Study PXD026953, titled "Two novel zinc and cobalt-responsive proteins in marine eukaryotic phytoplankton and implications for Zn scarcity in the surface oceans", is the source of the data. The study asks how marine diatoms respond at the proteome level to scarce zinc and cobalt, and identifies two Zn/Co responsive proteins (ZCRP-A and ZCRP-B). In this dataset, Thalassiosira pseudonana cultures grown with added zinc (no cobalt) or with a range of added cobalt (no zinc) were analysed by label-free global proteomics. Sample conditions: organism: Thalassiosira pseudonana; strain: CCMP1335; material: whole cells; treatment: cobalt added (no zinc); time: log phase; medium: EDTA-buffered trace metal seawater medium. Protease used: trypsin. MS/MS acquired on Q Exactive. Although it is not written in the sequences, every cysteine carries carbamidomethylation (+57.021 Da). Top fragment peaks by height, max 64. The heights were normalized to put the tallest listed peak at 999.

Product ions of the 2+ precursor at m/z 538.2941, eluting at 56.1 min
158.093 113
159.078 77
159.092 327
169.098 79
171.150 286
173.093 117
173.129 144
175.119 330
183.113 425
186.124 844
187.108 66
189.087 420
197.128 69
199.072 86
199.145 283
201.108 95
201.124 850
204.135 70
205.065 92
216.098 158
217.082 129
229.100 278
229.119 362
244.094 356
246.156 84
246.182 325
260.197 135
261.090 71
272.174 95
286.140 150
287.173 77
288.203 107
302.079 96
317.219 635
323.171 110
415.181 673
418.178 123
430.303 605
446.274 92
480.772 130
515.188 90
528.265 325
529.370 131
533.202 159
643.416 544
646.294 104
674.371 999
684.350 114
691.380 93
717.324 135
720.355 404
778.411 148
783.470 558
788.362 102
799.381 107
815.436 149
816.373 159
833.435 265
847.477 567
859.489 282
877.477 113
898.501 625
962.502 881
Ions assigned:
962.502: y9
201.124: a2
317.219: y3
898.501: y9-CH4SO
430.303: y4
847.477: y8
783.470: y8-CH4SO
643.416: y6
229.119: b2
246.182: y2
286.140: b3
529.370: y5
418.178: int. GM[+15.9949]NV
646.294: b6
Peptide matches: {"IDGM[+15.9949]NVLAVK": 0.99}
Elemental formula: C46H82N12O15S
Precursor mass error: -0.6 ppm
Cleavages seen: 8 of 9
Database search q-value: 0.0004
Order not fixed by the main ion series: V9-K10